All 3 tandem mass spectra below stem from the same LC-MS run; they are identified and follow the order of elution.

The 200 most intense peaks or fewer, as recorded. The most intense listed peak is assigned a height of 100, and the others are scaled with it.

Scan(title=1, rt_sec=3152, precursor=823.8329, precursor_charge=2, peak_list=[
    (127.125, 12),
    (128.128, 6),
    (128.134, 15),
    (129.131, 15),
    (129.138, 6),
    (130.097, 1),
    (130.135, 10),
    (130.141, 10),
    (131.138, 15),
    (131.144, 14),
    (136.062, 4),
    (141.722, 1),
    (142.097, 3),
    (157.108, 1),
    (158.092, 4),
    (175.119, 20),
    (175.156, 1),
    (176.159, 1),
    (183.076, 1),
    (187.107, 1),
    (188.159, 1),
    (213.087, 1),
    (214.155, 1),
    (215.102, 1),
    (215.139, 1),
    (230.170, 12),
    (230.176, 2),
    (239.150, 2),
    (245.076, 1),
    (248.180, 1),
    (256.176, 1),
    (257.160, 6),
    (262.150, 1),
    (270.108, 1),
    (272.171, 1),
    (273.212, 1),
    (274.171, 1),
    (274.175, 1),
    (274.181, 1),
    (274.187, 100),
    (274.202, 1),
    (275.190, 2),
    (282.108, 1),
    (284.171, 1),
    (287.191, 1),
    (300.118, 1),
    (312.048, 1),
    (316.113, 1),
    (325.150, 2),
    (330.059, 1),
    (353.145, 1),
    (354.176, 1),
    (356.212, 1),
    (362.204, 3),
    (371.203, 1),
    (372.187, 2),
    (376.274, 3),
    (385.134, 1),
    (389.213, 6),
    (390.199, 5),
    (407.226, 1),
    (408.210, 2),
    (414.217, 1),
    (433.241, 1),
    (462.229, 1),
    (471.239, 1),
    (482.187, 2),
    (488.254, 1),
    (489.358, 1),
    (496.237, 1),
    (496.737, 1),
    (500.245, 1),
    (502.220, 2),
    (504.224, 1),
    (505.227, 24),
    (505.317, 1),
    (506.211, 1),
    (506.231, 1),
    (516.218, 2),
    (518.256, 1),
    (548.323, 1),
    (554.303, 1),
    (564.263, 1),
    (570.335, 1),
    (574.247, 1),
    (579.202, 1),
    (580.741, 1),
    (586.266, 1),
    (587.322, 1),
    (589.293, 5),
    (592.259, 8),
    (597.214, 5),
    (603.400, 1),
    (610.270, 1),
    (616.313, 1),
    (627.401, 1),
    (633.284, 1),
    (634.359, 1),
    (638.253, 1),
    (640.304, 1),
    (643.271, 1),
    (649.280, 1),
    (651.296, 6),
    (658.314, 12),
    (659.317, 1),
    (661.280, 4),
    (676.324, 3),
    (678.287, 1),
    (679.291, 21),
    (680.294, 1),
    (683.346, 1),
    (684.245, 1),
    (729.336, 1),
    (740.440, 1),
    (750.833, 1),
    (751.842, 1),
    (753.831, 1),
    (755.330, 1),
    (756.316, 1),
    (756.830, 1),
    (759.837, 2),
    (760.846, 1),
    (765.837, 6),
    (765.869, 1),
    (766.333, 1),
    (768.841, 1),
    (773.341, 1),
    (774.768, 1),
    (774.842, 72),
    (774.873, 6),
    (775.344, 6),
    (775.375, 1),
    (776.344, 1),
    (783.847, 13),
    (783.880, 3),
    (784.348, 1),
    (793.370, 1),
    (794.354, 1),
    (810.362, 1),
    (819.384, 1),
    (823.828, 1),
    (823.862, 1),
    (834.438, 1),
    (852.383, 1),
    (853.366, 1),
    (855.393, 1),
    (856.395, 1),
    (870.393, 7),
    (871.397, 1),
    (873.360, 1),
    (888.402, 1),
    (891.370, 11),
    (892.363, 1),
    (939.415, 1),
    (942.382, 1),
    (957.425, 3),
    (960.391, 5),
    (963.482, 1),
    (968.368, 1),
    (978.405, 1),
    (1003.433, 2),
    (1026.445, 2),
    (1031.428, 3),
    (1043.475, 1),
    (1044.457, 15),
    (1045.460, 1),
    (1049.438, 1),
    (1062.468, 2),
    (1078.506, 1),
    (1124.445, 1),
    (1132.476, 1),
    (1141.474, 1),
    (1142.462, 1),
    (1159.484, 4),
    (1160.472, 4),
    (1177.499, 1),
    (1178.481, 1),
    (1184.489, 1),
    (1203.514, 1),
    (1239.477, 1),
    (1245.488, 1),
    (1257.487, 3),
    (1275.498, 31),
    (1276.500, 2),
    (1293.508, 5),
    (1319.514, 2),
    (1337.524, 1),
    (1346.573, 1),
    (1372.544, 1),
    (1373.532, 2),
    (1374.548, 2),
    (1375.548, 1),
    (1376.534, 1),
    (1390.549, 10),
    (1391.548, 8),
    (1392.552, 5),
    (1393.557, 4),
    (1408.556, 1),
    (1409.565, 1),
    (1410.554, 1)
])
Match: (+229.16)-C(+57.02)DSSPDS(+79.97)AEDVR
ID confidence: 98%
Alternatives: none
Theoretical neutral mass: 1645.6494 Da | Neutral mass: 1645.651 Da
What each peak is:
reporter: 127.13
reporter: 128.13
reporter: 128.13
reporter: 129.13
reporter: 129.14
reporter: 130.14
reporter: 130.14
reporter: 131.14
reporter: 131.14
y1-H2O: 157.11
y1-NH3: 158.09
y1: 175.12
int(DV-CO): 187.11
int(PD): 213.09
int(DV): 215.10
tag ion: 230.17
int(ED): 245.08
y2-H2O: 256.18
y2-NH3: 257.16
y2: 274.19
y2 isotope: 275.19
int(SPD-H2O): 282.11
int(SPD): 300.12
int(AED): 316.11
a1: 362.20
y3-H2O: 371.20
y3-NH3: 372.19
y3: 389.21
b1: 390.20
y4-H2O: 500.25
b2: 505.23
b2 isotope: 506.23
y4: 518.26
a3: 564.26
b3-H2O: 574.25
y5: 589.29
b3: 592.26
a4: 651.30
y6-H3PO4: 658.31
y6-H3PO4 isotope: 659.32
b4-H2O: 661.28
b4: 679.29
b4 isotope: 680.29
y7-H3PO4: 773.34
p-H3PO4++: 774.84
p-H3PO4++ isotope: 775.34
p++: 823.83
y8-H3PO4: 870.39
y8-H3PO4 isotope: 871.40
b6-H2O: 873.36
b6: 891.37
y9-H3PO4: 957.43
b7-H3PO4: 960.39
y8: 968.37
b8-H3PO4: 1031.43
y10-H3PO4: 1044.46
y10-H3PO4 isotope: 1045.46
y11-H3PO4: 1159.48
b9-H3PO4: 1160.47
b10-H3PO4: 1275.50
b10-H3PO4 isotope: 1276.50

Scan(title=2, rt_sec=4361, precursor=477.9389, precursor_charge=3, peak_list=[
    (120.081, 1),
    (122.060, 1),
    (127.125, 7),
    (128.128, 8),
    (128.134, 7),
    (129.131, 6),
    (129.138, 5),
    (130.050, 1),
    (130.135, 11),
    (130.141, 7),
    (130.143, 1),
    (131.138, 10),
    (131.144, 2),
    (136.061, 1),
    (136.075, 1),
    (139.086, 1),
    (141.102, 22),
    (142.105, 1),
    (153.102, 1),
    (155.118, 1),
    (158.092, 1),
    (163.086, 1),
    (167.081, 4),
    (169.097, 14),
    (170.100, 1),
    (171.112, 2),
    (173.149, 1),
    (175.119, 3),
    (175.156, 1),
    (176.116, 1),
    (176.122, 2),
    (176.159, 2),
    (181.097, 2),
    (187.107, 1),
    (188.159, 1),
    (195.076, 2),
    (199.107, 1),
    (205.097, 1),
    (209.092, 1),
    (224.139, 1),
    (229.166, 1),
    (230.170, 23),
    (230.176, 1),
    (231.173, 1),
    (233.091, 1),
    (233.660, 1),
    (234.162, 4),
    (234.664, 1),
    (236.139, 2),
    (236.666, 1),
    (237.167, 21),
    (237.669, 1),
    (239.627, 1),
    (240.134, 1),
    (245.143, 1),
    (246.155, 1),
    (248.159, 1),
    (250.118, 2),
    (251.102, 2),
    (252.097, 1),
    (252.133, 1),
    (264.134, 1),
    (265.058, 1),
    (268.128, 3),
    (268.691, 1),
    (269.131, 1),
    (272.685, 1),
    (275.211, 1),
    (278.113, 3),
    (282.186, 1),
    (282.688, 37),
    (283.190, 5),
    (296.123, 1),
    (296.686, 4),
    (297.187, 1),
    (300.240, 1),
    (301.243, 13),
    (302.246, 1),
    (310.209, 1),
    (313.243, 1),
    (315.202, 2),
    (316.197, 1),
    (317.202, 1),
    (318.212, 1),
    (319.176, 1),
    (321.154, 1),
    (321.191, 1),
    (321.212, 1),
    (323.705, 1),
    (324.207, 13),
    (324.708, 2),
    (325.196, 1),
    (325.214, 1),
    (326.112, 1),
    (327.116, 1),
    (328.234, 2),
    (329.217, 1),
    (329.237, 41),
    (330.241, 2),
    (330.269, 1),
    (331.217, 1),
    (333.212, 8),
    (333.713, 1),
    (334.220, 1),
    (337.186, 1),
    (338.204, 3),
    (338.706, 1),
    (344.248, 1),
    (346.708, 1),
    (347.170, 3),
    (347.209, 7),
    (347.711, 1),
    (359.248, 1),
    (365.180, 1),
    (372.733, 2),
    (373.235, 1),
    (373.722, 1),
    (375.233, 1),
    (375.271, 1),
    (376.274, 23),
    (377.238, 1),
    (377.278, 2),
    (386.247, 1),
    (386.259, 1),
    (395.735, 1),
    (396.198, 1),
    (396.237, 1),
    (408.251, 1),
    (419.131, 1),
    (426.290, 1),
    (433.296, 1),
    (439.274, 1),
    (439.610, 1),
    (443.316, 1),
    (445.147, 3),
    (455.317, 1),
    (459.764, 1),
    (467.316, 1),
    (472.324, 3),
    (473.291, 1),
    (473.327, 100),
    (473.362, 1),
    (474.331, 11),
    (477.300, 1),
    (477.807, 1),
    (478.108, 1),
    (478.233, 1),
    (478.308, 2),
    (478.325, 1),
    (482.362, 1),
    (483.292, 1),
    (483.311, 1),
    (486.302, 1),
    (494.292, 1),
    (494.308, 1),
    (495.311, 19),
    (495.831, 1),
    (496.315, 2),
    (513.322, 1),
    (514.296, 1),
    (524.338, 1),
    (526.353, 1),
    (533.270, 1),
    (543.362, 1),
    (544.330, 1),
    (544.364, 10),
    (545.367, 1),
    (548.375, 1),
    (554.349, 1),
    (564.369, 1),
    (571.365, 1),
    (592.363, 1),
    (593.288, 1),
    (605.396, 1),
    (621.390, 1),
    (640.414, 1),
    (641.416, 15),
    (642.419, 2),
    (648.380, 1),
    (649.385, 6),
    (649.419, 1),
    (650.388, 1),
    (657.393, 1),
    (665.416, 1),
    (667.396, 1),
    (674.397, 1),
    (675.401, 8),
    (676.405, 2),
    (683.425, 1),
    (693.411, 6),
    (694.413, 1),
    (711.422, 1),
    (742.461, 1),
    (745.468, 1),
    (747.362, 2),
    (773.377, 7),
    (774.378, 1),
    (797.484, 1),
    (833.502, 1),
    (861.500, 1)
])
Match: (+229.16)-VPS(+79.97)PTPAPK(+229.16)
ID confidence: 85%
Alternatives: (+229.16)-VPSPT(+79.97)PAPK(+229.16) [15%]
The peaks do not settle the modification site.
Theoretical neutral mass: 1430.7940 Da | Taxon: Homo sapiens | Neutral mass: 1430.795 Da
What each peak is (top candidate):
reporter: 127.13
reporter: 128.13
reporter: 128.13
reporter: 129.13
reporter: 129.14
reporter: 130.14
reporter: 130.14
reporter: 130.14
reporter: 131.14
reporter: 131.14
int(PA-CO): 141.10
int(PA-CO) isotope: 142.11
int(PA): 169.10
int(PA) isotope: 170.10
int(PT-CO): 171.11
int(PT-H2O): 181.10
int(PT): 199.11
tag ion: 230.17
tag ion isotope: 231.17
y2++: 237.17
y2++ isotope: 237.67
int(PS(+79.97)): 265.06
y3++: 272.69
a1: 301.24
a1 isotope: 302.25
y4++: 321.21
b1: 329.24
b1 isotope: 330.24
y1-NH3: 359.25
y1: 376.27
y1 isotope: 377.28
b2: 426.29
y2-H2O: 455.32
y2: 473.33
y2 isotope: 474.33
b3-H3PO4: 495.31
b3-H3PO4 isotope: 496.32
y3-H2O: 526.35
y3: 544.36
y3 isotope: 545.37
b4-H3PO4: 592.36
b3: 593.29
y4: 641.42
y4 isotope: 642.42
b5-H3PO4: 693.41
b5-H3PO4 isotope: 694.41
y5: 742.46
b5-H2O: 773.38
b5-H2O isotope: 774.38
b7-H3PO4: 861.50

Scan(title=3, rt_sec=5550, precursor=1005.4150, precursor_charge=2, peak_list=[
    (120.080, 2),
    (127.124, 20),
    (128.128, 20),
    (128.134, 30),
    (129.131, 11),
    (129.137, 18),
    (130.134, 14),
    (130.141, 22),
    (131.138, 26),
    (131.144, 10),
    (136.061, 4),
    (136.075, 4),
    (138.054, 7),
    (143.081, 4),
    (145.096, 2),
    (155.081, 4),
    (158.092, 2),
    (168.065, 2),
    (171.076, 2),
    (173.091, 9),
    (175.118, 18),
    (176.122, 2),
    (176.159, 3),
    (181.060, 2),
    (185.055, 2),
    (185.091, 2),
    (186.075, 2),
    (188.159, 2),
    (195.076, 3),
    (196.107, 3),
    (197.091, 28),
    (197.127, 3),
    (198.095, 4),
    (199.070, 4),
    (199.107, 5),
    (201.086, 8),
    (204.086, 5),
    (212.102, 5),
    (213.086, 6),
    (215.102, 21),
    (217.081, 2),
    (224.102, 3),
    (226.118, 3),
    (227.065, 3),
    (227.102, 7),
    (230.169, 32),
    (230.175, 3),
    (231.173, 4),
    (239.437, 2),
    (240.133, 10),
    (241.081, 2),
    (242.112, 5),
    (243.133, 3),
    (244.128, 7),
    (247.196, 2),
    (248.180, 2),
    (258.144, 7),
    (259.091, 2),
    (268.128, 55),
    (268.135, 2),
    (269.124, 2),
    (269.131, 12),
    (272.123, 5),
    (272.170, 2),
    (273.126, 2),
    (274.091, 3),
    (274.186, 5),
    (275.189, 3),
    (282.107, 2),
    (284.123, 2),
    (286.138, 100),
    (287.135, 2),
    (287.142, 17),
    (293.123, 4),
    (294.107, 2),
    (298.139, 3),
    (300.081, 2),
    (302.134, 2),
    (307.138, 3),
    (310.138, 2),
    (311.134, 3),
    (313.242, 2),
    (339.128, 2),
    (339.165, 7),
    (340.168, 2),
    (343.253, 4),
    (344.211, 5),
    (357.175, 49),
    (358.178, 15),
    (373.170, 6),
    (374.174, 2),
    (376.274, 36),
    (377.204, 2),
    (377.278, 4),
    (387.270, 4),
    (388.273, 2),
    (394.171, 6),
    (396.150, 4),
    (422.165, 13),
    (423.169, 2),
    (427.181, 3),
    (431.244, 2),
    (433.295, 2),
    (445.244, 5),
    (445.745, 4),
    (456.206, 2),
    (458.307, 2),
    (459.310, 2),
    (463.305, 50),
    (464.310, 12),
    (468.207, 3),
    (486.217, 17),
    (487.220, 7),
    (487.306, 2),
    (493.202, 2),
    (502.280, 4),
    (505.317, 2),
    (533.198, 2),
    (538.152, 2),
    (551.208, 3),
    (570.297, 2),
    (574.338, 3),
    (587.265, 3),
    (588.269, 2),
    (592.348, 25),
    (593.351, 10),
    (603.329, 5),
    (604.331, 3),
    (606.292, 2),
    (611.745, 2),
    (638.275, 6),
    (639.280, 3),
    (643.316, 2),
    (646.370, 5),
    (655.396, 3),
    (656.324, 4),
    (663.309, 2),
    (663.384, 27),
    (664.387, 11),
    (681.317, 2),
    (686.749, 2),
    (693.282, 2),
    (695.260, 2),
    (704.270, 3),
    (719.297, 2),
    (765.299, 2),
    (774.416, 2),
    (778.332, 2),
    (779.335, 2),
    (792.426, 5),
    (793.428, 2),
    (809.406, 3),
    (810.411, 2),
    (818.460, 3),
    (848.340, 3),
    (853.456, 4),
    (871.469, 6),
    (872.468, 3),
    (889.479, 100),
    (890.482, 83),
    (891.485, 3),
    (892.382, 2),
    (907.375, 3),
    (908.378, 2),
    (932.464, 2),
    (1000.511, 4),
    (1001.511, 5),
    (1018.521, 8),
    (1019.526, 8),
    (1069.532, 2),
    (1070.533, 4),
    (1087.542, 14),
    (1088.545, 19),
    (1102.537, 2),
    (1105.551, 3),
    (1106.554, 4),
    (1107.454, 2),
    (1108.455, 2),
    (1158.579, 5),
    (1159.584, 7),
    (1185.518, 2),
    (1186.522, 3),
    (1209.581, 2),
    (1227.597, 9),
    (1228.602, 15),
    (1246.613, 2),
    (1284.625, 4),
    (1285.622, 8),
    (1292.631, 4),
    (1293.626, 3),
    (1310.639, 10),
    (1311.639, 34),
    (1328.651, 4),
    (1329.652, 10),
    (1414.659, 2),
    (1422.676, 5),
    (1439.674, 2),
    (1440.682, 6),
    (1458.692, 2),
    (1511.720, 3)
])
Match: (+42.01)-ATAAETS(+79.97)AS(+79.97)EPEAESK(+229.16)
ID confidence: 90%
Alternatives: none
Theoretical neutral mass: 2008.8118 Da | Taxon: Homo sapiens | Neutral mass: 2008.815 Da
What each peak is:
reporter: 127.12
reporter: 128.13
reporter: 128.13
reporter: 129.13
reporter: 129.14
reporter: 130.13
reporter: 130.14
reporter: 131.14
reporter: 131.14
int(AA): 143.08
int(TA-CO): 145.10
int(TA-H2O): 155.08
int(TA): 173.09
b2-H2O: 197.09
b2-H2O isotope: 198.10
int(ES-H2O): 199.07
int(EP-CO): 199.11
int(AE): 201.09
b2: 215.10
int(ES): 217.08
int(TAA-H2O): 226.12
int(EP): 227.10
tag ion: 230.17
tag ion isotope: 231.17
int(TAA): 244.13
a3: 258.14
b3-H2O: 268.13
b3-H2O isotope: 269.13
int(AAE): 272.12
int(AAE) isotope: 273.13
int(AET-H2O): 284.12
b3: 286.14
b3 isotope: 287.14
int(PEA): 298.14
int(AET): 302.13
b4-H2O: 339.17
b4-H2O isotope: 340.17
b4: 357.18
b4 isotope: 358.18
int(TAAE): 373.17
int(TAAE) isotope: 374.17
y1: 376.27
y1 isotope: 377.28
int(EPEA): 427.18
y2: 463.31
y2 isotope: 464.31
b5-H2O: 468.21
b5: 486.22
b5 isotope: 487.22
y3-H2O: 574.34
b6: 587.27
b6 isotope: 588.27
y3: 592.35
y3 isotope: 593.35
y4: 663.38
y4 isotope: 664.39
y5-H2O: 774.42
y12-H3PO4++: 778.33
y5: 792.43
y5 isotope: 793.43
y6-H2O: 871.47
y6-H2O isotope: 872.47
y6: 889.48
y6 isotope: 890.48
y6 2nd isotope: 891.49
y7-H2O: 1000.51
y7: 1018.52
y7 isotope: 1019.53
y8-H3PO4: 1087.54
y8-H3PO4 isotope: 1088.55
y9-H3PO4: 1158.58
y9-H3PO4 isotope: 1159.58
y8: 1185.52

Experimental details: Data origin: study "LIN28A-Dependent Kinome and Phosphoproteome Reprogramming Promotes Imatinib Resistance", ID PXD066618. Sampled organism(s): Homo sapiens. The sample: material: cells; medium: IMDM with GlutaMAX and 10% fetal bovine serum; extract: pSer/pThr phosphopeptides (Ti4+-IMAC). Proteolytic enzyme: trypsin. Fragmentation by HCD; spectra measured on Q Exactive Plus.